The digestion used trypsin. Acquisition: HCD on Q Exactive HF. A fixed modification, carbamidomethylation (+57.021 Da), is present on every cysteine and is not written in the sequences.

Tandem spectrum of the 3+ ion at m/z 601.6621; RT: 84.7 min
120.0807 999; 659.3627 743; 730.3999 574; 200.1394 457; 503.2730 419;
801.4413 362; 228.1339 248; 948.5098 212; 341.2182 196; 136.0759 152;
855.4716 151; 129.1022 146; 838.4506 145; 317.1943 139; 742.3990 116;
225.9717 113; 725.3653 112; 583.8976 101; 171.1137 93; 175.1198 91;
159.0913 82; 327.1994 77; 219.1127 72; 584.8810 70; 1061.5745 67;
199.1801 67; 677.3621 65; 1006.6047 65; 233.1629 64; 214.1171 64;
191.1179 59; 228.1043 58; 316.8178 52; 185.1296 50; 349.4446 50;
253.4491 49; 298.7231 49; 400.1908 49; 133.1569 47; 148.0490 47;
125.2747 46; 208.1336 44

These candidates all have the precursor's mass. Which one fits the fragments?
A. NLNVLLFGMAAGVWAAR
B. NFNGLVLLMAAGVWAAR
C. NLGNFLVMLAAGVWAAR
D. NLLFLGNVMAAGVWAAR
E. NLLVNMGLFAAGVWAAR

Choice E, NLLVNMGLFAAGVWAAR. Matching b and y ions: 7 for A, 6 for B, 7 for C, 8 for D and 12 for E.

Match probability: 0.99
Identified fragments: 175.12 y1; 317.19 y3; 503.27 y4; 659.36 y6; 730.40 y7; 801.44 y8; 948.51 y9; 1061.57 y10; 228.13 b2; 341.22 b3; 742.40 b7; 855.47 b8; 725.37 b7-NH3; 838.45 b8-NH3; 200.14 a2; 171.11 internal-GL; 191.12 internal-FA-CO; 214.12 internal-VN; 219.11 internal-FA; 120.08 immonium F; 159.09 immonium W